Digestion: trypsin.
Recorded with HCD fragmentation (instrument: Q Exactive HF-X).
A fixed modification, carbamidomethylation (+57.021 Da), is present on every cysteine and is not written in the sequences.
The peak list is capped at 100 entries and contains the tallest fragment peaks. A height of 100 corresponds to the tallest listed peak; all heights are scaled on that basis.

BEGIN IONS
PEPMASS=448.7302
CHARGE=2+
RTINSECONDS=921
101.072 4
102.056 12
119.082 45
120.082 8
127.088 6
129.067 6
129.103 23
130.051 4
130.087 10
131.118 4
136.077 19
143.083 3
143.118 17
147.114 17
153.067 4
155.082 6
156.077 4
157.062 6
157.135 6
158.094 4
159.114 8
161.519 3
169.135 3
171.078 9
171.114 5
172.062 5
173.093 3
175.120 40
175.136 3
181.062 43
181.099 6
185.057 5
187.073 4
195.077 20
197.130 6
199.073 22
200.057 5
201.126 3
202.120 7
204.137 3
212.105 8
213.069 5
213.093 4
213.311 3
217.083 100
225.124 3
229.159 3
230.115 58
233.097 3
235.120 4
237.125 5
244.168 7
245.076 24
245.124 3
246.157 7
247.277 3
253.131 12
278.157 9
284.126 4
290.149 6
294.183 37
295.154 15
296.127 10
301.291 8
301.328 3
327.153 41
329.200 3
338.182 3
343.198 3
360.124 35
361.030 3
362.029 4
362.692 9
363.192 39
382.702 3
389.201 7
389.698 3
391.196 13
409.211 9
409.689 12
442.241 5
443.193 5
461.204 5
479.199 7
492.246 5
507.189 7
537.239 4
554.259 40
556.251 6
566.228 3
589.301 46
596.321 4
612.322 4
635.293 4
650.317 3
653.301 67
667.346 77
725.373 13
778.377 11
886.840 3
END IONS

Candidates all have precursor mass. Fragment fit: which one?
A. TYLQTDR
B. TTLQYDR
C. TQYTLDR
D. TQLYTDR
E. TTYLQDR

TQLYTDR, choice D. Number of matched b and y ions: 3 for A, 2 for B, 4 for C, 7 for D and 2 for E.

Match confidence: secure, 98%
Matched peaks:
y1 175.120
y2 290.149
y3 391.196
y4 554.259
y5 667.346
b2 230.115
b3 343.198
y1-NH3 158.094
y4-NH3 537.239
y5-NH3 650.317
y6-NH3 778.377
y6-H2O²⁺ 389.201
y6-NH3²⁺ 389.698
b2-H2O 212.105
b5-H2O 589.301
a2 202.120
imm. Q 101.072
imm. Y 136.077